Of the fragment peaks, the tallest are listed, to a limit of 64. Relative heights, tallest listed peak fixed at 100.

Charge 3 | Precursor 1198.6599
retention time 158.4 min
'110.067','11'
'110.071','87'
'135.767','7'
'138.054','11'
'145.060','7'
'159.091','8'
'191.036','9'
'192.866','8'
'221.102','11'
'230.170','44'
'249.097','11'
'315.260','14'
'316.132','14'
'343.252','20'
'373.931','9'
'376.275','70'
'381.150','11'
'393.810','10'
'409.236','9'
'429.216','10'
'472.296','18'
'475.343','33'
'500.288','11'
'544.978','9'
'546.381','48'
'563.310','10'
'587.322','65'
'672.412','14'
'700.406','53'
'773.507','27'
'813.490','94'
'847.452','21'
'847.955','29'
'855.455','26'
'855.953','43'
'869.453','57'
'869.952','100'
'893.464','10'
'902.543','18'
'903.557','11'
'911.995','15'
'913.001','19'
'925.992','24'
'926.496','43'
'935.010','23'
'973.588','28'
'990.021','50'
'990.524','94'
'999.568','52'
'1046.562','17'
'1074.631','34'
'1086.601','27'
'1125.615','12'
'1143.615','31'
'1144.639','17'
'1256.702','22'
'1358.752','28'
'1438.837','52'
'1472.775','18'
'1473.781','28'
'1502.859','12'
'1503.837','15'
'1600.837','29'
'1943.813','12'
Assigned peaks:
m/z 376.275: y1
m/z 475.343: y2
m/z 546.381: y3
m/z 773.507: y5
m/z 902.543: y6
m/z 973.588: y7
m/z 1074.631: y8
m/z 343.252: b1
m/z 472.296: b2
m/z 587.322: b3
m/z 700.406: b4
m/z 813.490: b5
m/z 999.568: b6
m/z 1086.601: b7
m/z 1143.615: b8
m/z 1256.702: b9
m/z 1472.775: b11
m/z 1600.837: b12
m/z 869.453: b13^2+
m/z 925.992: b14^2+
m/z 990.021: b15^2+
m/z 1046.562: b16^2+
m/z 1438.837: y12-CH4SO
m/z 1125.615: b8-H2O
m/z 315.260: a1
m/z 672.412: a4
m/z 145.060: int. SG
m/z 316.132: int. PM(ox)A
m/z 381.150: int. DQH
m/z 429.216: int. LPM(ox)A
m/z 500.288: int. ILWS
m/z 110.071: imm(H)
m/z 159.091: imm(W)
m/z 230.170: whole tag
m/z 869.952: b13^2+ 13C
m/z 926.496: b14^2+ 13C
m/z 990.524: b15^2+ 13C
m/z 1473.781: b11 13C
Ranking:
- (tmt)-LEDILWSGLTDQHIQLPM(ox)AITAENLAVK(tmt) (prob. 99%)
PTMs: a TMT 6/10/11-plex tag on the N-terminus, oxidation on M18 and a TMT 6/10/11-plex tag on K28 | Theoretical neutral mass: 3592.9581 Da | Precursor error: -0.1 ppm | Intensity explained: 78% | Bond coverage: 22 of 27 | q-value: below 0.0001 | From protein: Acetyl-CoA acyltransferase 2 (ACAA2, A0ABI7Y556) | Position in protein: 144-171 | Species: Felis catus | Observed mass: 3592.958 Da | Residues the ladder does not order: T10-D11, P17-I20, N24-L25

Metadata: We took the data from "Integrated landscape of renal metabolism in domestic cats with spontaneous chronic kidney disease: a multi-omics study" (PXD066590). Origin (species): Felis catus. Recorded for this sample: material: kidney cortex. Digestion protease: trypsin. Note that the instrument was Orbitrap Fusion Lumos.